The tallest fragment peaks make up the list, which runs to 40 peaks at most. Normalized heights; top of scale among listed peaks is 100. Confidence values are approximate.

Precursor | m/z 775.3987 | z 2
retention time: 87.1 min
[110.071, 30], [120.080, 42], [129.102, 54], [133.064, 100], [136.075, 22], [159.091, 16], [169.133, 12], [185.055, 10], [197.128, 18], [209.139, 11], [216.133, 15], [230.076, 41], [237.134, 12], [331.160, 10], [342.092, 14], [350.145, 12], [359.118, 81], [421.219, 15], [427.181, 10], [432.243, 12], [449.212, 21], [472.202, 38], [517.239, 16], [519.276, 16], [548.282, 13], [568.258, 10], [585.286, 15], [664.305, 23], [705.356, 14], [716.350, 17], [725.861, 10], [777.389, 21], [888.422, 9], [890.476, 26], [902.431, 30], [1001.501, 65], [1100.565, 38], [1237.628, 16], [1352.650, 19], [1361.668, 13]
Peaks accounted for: y(4) 432.243 | y(5) +S 519.276 | y(6) +W 705.356 | b(2) +DN 230.076 | b(3) +E 359.118 | b(4) +I 472.202 | b(5) +L 585.286 | b(11) 1361.668 | b(3)-NH3 342.092 | b(5)-NH3 568.258 | internal SKD 331.160 | internal WSKD 517.239 | imm(F) 120.080 | imm(W) 159.091
Proposed peptide: DNEILIFWSKDIG
Probability correct: 0.99
Competing matches: n/a
PTMs: none | Precursor error: +0.3 ppm | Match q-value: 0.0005 | From protein: C-reactive protein (CRP, P02741) | Location: 78-90 | Organism: Homo sapiens | Order not fixed by the main ion series: D1-N2, I6-F7, K10-D11, I12-G13

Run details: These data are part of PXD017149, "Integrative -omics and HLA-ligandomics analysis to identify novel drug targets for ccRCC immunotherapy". The material is from Homo sapiens. Experimental condition: material: tumor tissue; clinical group: clear cell renal cell carcinoma; extract: HLA class II peptides (Tü39 and L243 immunoprecipitation). Keep in mind that nobody digested this sample with a protease before measuring it. Instrument = LTQ Orbitrap; fragmentation = HCD.